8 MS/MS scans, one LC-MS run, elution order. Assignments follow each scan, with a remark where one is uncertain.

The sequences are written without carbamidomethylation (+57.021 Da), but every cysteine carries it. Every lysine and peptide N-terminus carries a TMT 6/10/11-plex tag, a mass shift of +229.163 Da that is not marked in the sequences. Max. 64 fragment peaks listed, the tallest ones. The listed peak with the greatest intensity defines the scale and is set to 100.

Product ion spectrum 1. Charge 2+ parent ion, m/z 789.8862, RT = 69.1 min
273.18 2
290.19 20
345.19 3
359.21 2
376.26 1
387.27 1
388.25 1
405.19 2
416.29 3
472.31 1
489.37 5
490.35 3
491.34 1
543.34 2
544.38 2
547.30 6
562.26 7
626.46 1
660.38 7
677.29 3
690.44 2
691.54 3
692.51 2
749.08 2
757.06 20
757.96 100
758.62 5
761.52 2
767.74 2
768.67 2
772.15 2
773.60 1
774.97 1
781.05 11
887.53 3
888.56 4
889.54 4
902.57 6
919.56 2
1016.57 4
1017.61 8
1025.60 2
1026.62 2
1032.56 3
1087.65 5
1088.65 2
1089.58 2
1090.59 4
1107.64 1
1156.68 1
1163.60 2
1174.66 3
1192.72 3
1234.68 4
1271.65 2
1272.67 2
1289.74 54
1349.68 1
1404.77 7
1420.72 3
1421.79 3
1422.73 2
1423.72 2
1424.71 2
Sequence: DAMLELNASN(deam)DR
Confidence: firm, 99%
Alternative assignments: nothing close
Chemical formula: C61[13C]4H108N17[15N]O25S; Precursor error: +1.3 ppm; Cleavages seen: 10 of 11; Protein's organism: Homo sapiens; Order not fixed by the main ion series: E5-L6
Identified fragments: y(2) (290.19) | y(3) (405.19) | y(6) (677.29) | y(8) (919.56) | y(9) (1032.56) | y(11) (1234.68) | b(1) (345.19) | b(2) (416.29) | b(3) (547.30) | b(4) (660.38) | b(6) (902.57) | b(7) (1016.57) | b(8) (1087.65) | b(9) (1174.66) | b(10) (1289.74) | b(11) (1404.77) | p-H2O++ (781.05) | b(8) iso1 (1088.65)

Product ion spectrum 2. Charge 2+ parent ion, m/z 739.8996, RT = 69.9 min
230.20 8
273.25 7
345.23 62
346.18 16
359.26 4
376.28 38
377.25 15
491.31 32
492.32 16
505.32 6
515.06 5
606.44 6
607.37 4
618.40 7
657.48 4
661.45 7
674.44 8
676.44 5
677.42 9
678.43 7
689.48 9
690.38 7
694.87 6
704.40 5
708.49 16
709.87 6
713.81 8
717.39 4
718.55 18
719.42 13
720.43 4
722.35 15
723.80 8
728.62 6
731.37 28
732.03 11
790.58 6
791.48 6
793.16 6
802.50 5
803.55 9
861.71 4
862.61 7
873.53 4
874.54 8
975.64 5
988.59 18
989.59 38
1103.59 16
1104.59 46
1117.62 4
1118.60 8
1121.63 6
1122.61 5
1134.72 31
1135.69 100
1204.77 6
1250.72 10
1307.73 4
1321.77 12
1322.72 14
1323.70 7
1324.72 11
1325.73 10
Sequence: N(deam)CLALADDK
Confidence: firm, 99%
Alternative assignments: nothing close
Chemical formula: C57[13C]8H109N13[15N]2O21S; Precursor error: -0.4 ppm; Cleavages seen: 8 of 8; Protein's organism: Homo sapiens; Order not fixed by the main ion series: none
Identified fragments: y(1) (376.28) | y(2) (491.31) | y(3) (606.44) | y(4) (677.42) | y(5) (790.58) | y(8) (1134.72) | b(1) (345.23) | b(2) (505.32) | b(3) (618.40) | b(4) (689.48) | b(5) (802.50) | b(6) (873.53) | b(7) (988.59) | b(8) (1103.59) | y(1)-NH3 (359.26) | y(8)-NH3 (1117.62) | a(4) (661.45)

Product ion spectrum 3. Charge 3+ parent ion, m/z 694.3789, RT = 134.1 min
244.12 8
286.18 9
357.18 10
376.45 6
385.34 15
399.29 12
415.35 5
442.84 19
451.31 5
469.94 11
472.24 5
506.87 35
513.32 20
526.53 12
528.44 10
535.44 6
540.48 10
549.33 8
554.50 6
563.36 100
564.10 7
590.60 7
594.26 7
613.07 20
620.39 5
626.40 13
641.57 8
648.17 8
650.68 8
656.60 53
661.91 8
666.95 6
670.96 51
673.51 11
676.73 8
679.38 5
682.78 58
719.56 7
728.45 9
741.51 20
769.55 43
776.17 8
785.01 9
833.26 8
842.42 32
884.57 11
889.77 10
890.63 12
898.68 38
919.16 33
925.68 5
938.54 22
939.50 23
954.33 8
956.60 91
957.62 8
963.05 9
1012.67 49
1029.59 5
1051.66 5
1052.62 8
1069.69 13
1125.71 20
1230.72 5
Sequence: ANLQIDQINTDLNLE(-h2o)R
Confidence: good, 85%
Alternative assignments: nothing close
Chemical formula: C86[13C]4H150N25[15N]O30; Precursor error: +1.6 ppm; Cleavages seen: 13 of 15; Protein's organism: Homo sapiens; Order not fixed by the main ion series: A1-N2, Q4-I5
Identified fragments: y(2) (286.18) | y(3) (399.29) | y(4) (513.32) | y(5) (626.40) | y(7) (842.42) | y(8) (956.60) | y(9) (1069.69) | y(9)++ (535.44) | b(2) (415.35) | b(3) (528.44) | b(5) (769.55) | b(5)++ (385.34) | b(6) (884.57) | b(6)++ (442.84) | b(7) (1012.67) | b(7)++ (506.87) | b(8) (1125.71) | b(8)++ (563.36) | b(9)++ (620.39) | b(10)++ (670.96) | b(11)++ (728.45) | b(12)++ (785.01) | b(14)++ (898.68) | b(15)++ (954.33) | y(8)-H2O (938.54) | y(8)-NH3 (939.50) | y(8)-H2O++ (469.94) | y(9)-H2O (1051.66) | y(9)-NH3 (1052.62) | y(9)-H2O++ (526.53) | b(8)-H2O++ (554.50) | b(10)-H2O++ (661.91) | b(11)-H2O++ (719.56) | b(12)-H2O++ (776.17) | b(14)-H2O++ (889.77) | b(4) or y(11)++ (656.60) | y(6) or a(5) (741.51) | y(8) iso1 (957.62)

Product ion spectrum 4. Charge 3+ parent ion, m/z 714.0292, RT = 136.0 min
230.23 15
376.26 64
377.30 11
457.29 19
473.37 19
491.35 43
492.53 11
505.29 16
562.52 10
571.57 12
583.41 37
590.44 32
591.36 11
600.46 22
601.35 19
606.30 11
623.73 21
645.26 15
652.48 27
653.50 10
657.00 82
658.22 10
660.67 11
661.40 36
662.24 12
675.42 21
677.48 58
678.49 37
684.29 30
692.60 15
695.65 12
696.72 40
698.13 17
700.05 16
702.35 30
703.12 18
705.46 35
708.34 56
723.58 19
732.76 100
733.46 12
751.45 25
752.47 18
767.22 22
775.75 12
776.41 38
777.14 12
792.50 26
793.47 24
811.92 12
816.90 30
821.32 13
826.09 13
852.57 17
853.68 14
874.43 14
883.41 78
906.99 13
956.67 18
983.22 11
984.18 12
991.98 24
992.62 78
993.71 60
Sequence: GFAFVTFDD(-h2o)HDSVDK
Confidence: tentative, 40%
Alternative assignments: GFAFVTFD(-h2o)DHDSVDK, tentative, 40%
Positional isomers that this scan does not fully resolve.
Identified fragments, assuming the first: y(1) (376.26) | y(2) (491.35) | y(3) (590.44) | y(4) (677.48) | y(5) (792.50) | y(8)++ (571.57) | y(10)++ (695.65) | b(4) (652.48) | b(5) (751.45) | b(6) (852.57) | b(9)++ (606.30) | b(11)++ (732.76) | y(2)-H2O (473.37) | b(5)-H2O (733.46) | b(11)-H2O++ or a(5) (723.58) | p-H2O+++ (708.34) | y(1) iso1 (377.30) | y(2) iso1 (492.53) | y(3) iso1 (591.36) | b(4) iso1 (653.50)

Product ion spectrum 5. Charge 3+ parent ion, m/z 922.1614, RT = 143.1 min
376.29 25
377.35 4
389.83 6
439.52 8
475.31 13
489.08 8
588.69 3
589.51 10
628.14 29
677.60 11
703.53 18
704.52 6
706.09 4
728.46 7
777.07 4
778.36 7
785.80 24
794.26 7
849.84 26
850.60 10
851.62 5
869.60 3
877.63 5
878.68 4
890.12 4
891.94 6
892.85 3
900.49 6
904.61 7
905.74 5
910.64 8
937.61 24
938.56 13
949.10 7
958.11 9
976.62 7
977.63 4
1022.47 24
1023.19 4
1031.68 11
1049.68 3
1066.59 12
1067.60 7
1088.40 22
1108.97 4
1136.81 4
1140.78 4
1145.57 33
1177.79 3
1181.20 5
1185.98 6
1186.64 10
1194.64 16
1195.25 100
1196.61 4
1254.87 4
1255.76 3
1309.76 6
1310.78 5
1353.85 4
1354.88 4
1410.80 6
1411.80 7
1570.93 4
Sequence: no reliable match

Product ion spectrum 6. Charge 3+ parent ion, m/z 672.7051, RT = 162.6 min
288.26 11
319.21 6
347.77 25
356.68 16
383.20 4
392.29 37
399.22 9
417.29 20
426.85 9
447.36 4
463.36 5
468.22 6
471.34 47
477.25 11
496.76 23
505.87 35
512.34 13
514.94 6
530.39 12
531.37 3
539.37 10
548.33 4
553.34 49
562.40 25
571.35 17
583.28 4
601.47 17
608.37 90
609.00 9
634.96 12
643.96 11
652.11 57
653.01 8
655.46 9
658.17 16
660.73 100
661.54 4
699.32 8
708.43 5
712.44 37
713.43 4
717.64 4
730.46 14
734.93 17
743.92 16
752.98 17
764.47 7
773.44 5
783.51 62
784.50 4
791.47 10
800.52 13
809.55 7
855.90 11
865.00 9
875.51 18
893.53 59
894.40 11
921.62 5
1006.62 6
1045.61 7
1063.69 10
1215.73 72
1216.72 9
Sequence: AAVPSGAS(-h2o)TGIYEALELR
Confidence: tentative, 55%
Alternative assignments: AAVPSGAST(-h2o)GIYEALELR, speculative, 35%
Positional isomers that this scan does not fully resolve.
Identified fragments, assuming the first: y(2) (288.26) | y(3) (417.29) | y(4) (530.39) | y(5) (601.47) | y(6) (730.46) | y(7) (893.53) | y(7)++ (447.36) | y(8) (1006.62) | y(9) (1063.69) | y(15)++ (773.44) | b(3) (471.34) | b(5) (655.46) | b(6) (712.44) | b(7) (783.51) | b(7)++ (392.29) | b(8)++ (426.85) | b(9)++ (477.25) | b(10)++ (505.87) | b(11)++ (562.40) | b(13)++ (708.43) | b(14)++ (743.92) | b(15)++ (800.52) | b(16)++ (865.00) | b(17)++ (921.62) | y(3)-H2O (399.22) | y(4)-H2O (512.34) | y(7)-H2O (875.51) | y(9)-H2O (1045.61) | y(11)-H2O++ (608.37) | y(15)-H2O++ (764.47) | b(9)-H2O++ (468.22) | b(11)-H2O++ (553.34) | b(12)-H2O++ (634.96) | b(13)-H2O++ (699.32) | b(14)-H2O++ (734.93) | b(15)-H2O++ (791.47) | b(12)++ or y(12)-H2O++ (643.96) | y(4) iso1 (531.37) | b(7) iso1 (784.50) | y(7) iso1 (894.40)

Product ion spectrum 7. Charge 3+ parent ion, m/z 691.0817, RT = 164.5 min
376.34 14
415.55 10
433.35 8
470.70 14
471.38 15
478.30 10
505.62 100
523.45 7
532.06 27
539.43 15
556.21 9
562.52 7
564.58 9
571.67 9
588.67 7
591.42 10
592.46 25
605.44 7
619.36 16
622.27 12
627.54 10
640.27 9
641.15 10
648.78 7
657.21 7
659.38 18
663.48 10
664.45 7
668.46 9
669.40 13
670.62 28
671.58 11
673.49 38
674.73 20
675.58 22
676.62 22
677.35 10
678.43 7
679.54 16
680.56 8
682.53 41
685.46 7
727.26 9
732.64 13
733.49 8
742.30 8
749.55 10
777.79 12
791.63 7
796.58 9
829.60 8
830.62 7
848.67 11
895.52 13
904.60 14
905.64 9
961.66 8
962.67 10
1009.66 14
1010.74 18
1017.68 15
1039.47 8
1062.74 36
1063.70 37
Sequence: YVVVTGITPT(-h2o)PLGEGK
Confidence: good, 85%
Alternative assignments: nothing close
Chemical formula: C91[13C]8H161N19[15N]2O26; Precursor error: +4.9 ppm; Cleavages seen: 10 of 15; Protein's organism: Homo sapiens; Order not fixed by the main ion series: Y1-V3, V4-T5, G6-I7, P9-T10
Identified fragments: y(1) (376.34) | y(2) (433.35) | y(3) (562.52) | y(4) (619.36) | y(6) (829.60) | y(8) (1009.66) | y(8)++ (505.62) | y(9)++ (556.21) | y(11)++ (641.15) | b(3) (591.42) | b(5) (791.63) | b(7) (961.66) | b(8) (1062.74) | b(8)++ (532.06) | b(11)++ (670.62) | b(12)++ (727.26) | y(12)-H2O++ (682.53) | y(5) or y(13)-NH3++ (732.64) | b(15)++ or b(6) (848.67)

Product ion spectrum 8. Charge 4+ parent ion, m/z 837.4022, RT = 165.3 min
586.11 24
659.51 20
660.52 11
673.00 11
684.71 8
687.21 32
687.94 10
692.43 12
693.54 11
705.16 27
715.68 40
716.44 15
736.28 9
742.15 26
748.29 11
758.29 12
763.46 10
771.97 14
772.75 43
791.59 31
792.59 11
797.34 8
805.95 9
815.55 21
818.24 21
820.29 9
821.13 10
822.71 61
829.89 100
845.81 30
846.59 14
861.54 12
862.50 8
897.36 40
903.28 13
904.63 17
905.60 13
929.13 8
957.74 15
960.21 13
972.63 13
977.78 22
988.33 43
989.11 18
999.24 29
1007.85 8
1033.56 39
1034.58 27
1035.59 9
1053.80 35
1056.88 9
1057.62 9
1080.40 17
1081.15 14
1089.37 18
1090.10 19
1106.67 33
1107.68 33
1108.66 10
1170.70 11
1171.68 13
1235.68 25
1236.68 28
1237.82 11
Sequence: FWEVISDEHGIDPTGTYHGDSDLQ(deam)LER
Confidence: good, 90%
Alternative assignments: nothing close
Chemical formula: C145[13C]4H217N36[15N]O51; Precursor error: +5.0 ppm; Cleavages seen: 13 of 26; Order not fixed by the main ion series: F1-E3, S6-D7, D12-T16, G19-D20, S21-D22, L23-R27
Identified fragments: y(5) (659.51) | y(7) (861.54) | y(9) (1033.56) | y(10) (1170.70) | y(16)++ (903.28) | y(18)++ (988.33) | b(3) (692.43) | b(4) (791.59) | b(5) (904.63) | b(7) (1106.67) | b(8) (1235.68) | b(9)++ (687.21) | b(10)++ (715.68) | b(11)++ (771.97) | b(16)++ (1007.85) | b(17)++ (1089.37) | y(5) iso1 (660.52) | b(4) iso1 (792.59) | y(7) iso1 (862.50) | y(9) iso1 (1034.58)

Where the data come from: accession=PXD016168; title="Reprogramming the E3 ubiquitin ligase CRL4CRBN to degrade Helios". Sample: Homo sapiens. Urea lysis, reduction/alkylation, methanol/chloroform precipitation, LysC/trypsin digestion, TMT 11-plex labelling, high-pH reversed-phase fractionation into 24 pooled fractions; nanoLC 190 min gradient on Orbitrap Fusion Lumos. Recorded for this sample: run type: fraction series; strain: Jurkat; material: cells; health: T-cell acute lymphoblastic leukemia cell line; time: 4 hours; tmt channels: vehicle (DMSO) x3, ALV1 1 µM, ALV2 1 µM; fraction: 12. Enzyme: trypsin. Mass spectrometer Orbitrap Fusion Lumos, fragmentation CID. Fragment m/z values are accurate only to about 0.5.